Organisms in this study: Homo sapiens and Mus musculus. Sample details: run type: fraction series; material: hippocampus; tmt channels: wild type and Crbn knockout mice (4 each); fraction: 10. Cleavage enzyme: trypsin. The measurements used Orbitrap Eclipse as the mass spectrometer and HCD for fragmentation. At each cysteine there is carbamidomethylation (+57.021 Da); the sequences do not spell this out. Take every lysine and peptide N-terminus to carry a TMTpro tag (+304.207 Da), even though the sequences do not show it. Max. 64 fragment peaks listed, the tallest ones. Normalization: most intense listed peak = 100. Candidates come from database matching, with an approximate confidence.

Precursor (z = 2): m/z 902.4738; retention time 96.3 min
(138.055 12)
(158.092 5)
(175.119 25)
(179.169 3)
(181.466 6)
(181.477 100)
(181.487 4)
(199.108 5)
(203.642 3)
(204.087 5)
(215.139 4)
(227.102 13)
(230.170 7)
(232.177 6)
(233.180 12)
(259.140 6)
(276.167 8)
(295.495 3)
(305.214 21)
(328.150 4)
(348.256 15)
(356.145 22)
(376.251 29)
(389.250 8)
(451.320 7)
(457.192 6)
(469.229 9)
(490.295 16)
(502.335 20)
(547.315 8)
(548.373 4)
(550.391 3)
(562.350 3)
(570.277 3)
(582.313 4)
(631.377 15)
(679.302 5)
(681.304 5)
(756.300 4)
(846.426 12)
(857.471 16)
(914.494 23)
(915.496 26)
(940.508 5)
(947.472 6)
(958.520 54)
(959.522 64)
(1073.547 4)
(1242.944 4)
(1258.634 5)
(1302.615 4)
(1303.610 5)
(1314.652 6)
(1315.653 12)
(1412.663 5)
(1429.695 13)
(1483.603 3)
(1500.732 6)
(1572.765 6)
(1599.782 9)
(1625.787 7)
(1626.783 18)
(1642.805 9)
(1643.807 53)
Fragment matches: y(1)-NH3+ at 158.092, y(1)+ at 175.119, y(2)-NH3+ at 259.140, y(2)+ at 276.167, tag ion at 305.214, int. TPE at 328.150, a(1)+ at 348.256, int. PEE at 356.145, b(1)+ at 376.251, y(3)+ at 389.250, int. TPEE at 457.192, int. PEEI at 469.229, b(2)+ at 490.295, y(4)+ at 502.335, b(3)+ at 547.315, int. PEEIL at 582.313, y(5)+ at 631.377, b(6)+ at 846.426, y(7)+ at 857.471, y(8)-H2O+ at 940.508, b(7)+ at 947.472, y(8)+ at 958.520, y(8)+ isotope at 959.522, y(9)+ at 1073.547, b(10)+ at 1302.615, b(10)+ isotope at 1303.610, y(12)+ at 1314.652
Candidate: ANGPSDTPEEILTR (0.99)
PTMs: only the fixed ones
Elemental formula: C70[13C]7H127N19[15N]2O28
Calculated mass: 1802.9335 Da
Precursor error: -0.2 ppm
Matched intensity: 49%
Cleavages seen: 11 of 13
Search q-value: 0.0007
Specificity: one end was not made by the enzyme